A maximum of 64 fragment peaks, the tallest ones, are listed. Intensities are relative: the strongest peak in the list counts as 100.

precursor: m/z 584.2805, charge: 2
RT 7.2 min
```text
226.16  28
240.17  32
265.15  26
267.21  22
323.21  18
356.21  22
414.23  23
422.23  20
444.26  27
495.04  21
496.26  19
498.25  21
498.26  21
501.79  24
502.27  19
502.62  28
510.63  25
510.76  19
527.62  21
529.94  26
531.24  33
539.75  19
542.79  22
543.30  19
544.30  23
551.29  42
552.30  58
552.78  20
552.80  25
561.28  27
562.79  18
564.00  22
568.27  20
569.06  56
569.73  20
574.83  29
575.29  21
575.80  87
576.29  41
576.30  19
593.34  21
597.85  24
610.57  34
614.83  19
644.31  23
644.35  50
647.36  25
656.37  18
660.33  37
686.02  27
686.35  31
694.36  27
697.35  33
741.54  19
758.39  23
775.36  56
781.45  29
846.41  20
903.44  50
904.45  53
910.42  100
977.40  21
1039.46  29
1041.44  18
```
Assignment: KESESVDKVM[Oxidation] (firm, 99%)
PTMs: oxidation on M10 | Share of listed intensity explained: 25% | Cleavages seen: 7 of 9 | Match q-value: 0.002 | Source protein: Heterogeneous nuclear ribonucleoprotein D0 (HNRNPD, Q14103) | Protein positions: 146-155 | Taxon: Homo sapiens | Cleavage: one end was not made by the enzyme | Order taken from the database: S3-E4, V9-M10
Fragment ions:
265.15	y2
694.36	y6
910.42	y8
1039.46	y9
561.28	b5
660.33	b6
775.36	b7
903.44	b8
240.17	b2-H2O
543.30	b5-H2O
544.30	b5-NH3
758.39	b7-NH3
575.29	p-H2O++

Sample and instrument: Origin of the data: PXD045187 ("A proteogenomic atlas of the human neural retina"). Sample: Homo sapiens. Sample conditions: material: neural retina; clinical group: healthy (no visual impairment). Digest: chymotrypsin. Acquisition was done on timsTOF Pro 2. Fragment masses are of low resolution, good to about 0.5 m/z.